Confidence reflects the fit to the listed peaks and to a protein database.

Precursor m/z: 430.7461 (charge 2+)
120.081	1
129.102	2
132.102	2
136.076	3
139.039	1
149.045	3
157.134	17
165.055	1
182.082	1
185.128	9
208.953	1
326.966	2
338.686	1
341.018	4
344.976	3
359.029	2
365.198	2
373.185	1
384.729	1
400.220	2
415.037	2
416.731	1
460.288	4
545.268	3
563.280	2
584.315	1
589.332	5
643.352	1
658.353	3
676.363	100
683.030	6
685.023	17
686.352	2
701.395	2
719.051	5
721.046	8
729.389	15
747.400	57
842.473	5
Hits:
#1 LASERTAL: 99%
Modifications: none
Elemental formula: C36H65N11O13
Calculated mass: 859.4763 Da
Mass error: +1.5 ppm
Share of listed intensity explained: 73%
Bond coverage: 6 of 7
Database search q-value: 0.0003
Protein: Mechanosensitive cation channel TMEM63A (TMEM63A, O94886)
Protein's organism: Homo sapiens
Peaks accounted for:
120.081	1 [none]
129.102	2 [none]
132.102	2 [y1]
136.076	3 [none]
139.039	1 [none]
149.045	3 [none]
157.134	17 [a2]
165.055	1 [none]
182.082	1 [none]
185.128	9 [b2]
208.953	1 [none]
326.966	2 [none]
338.686	1 [y6++]
341.018	4 [none]
344.976	3 [none]
359.029	2 [none]
365.198	2 [b7++]
373.185	1 [int SER]
384.729	1 [none]
400.220	2 [none]
415.037	2 [none]
416.731	1 [none]
460.288	4 [y4]
545.268	3 [none]
563.280	2 [none]
584.315	1 [none]
589.332	5 [y5]
643.352	1 [none]
658.353	3 [b6]
676.363	100 [y6]
683.030	6 [none]
685.023	17 [none]
686.352	2 [none]
701.395	2 [a7]
719.051	5 [none]
721.046	8 [none]
729.389	15 [b7]
747.400	57 [y7]
842.473	5 [none]

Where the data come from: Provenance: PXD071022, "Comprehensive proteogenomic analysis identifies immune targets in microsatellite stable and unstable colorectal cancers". This one is from Homo sapiens. Recorded for this sample: material: primary tumor tissue (colon); clinical group: colorectal adenocarcinoma; extract: HLA class I peptides (W6/32 immunoprecipitation). Digestion protocol: none (no protease). Recorded on Orbitrap Ascend.